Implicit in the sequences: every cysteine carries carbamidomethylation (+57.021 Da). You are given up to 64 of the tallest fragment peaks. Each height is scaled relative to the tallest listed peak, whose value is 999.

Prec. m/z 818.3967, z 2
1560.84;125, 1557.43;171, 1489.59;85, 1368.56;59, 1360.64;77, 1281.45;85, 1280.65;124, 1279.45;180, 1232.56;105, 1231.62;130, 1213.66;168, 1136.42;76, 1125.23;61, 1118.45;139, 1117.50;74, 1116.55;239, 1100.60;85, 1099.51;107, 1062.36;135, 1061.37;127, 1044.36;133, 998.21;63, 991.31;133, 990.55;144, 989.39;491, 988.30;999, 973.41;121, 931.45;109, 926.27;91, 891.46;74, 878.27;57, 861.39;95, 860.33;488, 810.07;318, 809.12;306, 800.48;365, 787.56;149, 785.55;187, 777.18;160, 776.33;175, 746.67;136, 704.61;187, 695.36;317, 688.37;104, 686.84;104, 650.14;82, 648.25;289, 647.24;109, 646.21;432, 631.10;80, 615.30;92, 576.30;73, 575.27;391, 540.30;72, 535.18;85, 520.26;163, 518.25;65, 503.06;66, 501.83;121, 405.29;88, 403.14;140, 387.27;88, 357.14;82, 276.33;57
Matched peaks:
* 276.33 = y2 +EK
* 405.29 = y3 +E
* 518.25 = y4 +L
* 575.27 = y5 +G
* 646.21 = y6 +A
* 860.33 = y8 +DV
* 931.45 = y9 +A
* 988.30 = y10 +G
* 1116.55 = y11 +Q
* 1279.45 = y12 +Y
* 704.61 = y13++ +Q
* 357.14 = b3 +IDQ
* 520.26 = b4 +Y
* 648.25 = b5 +Q
* 776.33 = b7 +GA
* 891.46 = b8 +D
* 1061.37 = b10 +VA
* 1118.45 = b11 +G
* 1231.62 = b12 +L
* 1360.64 = b13 +E
* 1489.59 = b14 +E
* 1099.51 = y11-NH3
* 695.36 = y13-H2O++
* 631.10 = b5-NH3
* 688.37 = b6-NH3
* 973.41 = b9-NH3
* 1044.36 = b10-NH3
* 1213.66 = b12-H2O
* 809.12 = precursor-H2O++
* 576.30 = y5 isotope
* 647.24 = y6 isotope
* 861.39 = y8 isotope
* 989.39 = y10 isotope
* 1100.60 = y11-NH3 isotope
* 1117.50 = y11 isotope
* 1232.56 = b12 isotope
* 1280.65 = y12 isotope
Rank 1: IDQYQGADVAGLEEK - 99%
Mods: none
Cleavages seen: 13 of 14
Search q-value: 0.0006
Protein match: MGC81675 protein (txnl1.S, Q6DDW1)
Organism: Xenopus laevis
Precursor neutral mass: 1634.779 Da
Residues whose order the peaks leave open: I1-D2

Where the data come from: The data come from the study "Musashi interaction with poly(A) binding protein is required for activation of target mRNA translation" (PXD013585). Organism(s): Xenopus laevis. Recorded for this sample: material: oocytes; extract: glutathione pull-down, in-gel tryptic digest. The protein sample was treated with trypsin for digestion. Acquisition was done on LTQ Orbitrap Velos. MS2 resolution: low (0.5 m/z tolerance).